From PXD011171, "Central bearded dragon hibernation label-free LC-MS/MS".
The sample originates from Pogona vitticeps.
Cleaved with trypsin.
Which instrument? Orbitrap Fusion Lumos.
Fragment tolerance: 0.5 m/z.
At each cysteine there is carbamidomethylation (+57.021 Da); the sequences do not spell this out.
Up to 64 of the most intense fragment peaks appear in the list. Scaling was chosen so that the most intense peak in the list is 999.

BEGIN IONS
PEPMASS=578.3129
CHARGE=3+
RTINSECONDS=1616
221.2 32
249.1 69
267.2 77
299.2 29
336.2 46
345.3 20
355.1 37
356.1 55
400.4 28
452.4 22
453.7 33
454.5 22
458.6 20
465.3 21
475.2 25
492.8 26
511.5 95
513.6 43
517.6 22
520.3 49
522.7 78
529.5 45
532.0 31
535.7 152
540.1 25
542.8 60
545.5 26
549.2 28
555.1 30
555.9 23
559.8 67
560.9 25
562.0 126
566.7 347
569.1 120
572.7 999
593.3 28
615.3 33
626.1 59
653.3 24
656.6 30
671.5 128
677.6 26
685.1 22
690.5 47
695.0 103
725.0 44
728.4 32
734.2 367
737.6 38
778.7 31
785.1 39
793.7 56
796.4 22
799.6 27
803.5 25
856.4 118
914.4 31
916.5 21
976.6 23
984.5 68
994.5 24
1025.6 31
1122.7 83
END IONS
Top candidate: EHSEKPPEKPVKAEK (prob. 0.99)
Formula: C76H125N21O25
Explained intensity: 50%
Backbone bonds with an ion: 8 of 14
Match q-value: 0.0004
Peak identities:
b2-H2O	249.1
b2	267.2
y7++	400.4
y4	475.2
y9++	513.6
b9++	532.0
y14+++	535.7
y10++	562.0
prec-H2O+++	572.7
b5-H2O	593.3
y11++	626.1
y6	671.5
y13++	734.2
y7	799.6
y9	1025.6
y10	1122.7